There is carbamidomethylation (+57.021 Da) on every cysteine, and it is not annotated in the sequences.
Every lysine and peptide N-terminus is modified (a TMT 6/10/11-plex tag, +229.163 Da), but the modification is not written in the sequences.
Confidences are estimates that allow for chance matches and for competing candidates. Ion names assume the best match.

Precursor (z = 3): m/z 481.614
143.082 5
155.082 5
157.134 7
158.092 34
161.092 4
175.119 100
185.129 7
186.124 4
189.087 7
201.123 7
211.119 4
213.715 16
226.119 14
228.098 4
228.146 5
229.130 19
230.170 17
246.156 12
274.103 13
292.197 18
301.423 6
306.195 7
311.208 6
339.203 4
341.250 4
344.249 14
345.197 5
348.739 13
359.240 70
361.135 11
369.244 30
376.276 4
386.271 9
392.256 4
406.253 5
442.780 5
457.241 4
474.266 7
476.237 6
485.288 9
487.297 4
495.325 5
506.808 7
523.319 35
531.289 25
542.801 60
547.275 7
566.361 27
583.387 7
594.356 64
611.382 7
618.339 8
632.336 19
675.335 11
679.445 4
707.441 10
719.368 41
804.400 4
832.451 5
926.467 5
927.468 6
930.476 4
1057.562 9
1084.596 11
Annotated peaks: {"175.119": "y1 +R", "246.156": "y2 +A", "359.240": "y3 +I", "474.266": "y4 +D", "531.289": "y5 +G", "632.336": "y6 +T", "719.368": "y7 +S", "832.451": "y8 +I", "1057.562": "y11 +PGA", "386.271": "b1 +R", "611.382": "b4 +PGA", "306.195": "b4^2", "406.253": "b6^2 +IS", "485.288": "b8^2 +TG", "1084.596": "b9 +D", "542.801": "b9^2", "158.092": "y1-NH3", "228.146": "y2-H2O", "229.130": "y2-NH3", "457.241": "y4-NH3", "523.319": "b3-NH3", "594.356": "b4-NH3", "707.441": "b5-NH3", "583.387": "a4", "155.082": "int PG", "157.134": "int AI-CO", "161.092": "int ST-CO", "185.129": "int AI", "189.087": "int ST", "201.123": "int IS", "226.119": "int PGA", "274.103": "int TGD", "339.203": "int PGAI", "361.135": "int STGD", "230.170": "whole tag"}
Call: RPGAISTGDIAR
Confidence: very high
Modified residues: only the fixed ones | Elemental formula: C58[13C]4H108N19[15N]O19 | Calculated mass: 1441.8204 Da | Explained intensity: 73% | Protein match: Large ribosomal subunit protein uL3m (Mrpl3, Q99N95) | Protein positions: 239-250 | Organism: Mus musculus

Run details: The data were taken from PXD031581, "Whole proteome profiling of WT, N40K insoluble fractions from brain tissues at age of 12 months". The sample comes from Mus musculus. The digestion used trypsin. Data were collected with HCD fragmentation on Q Exactive HF.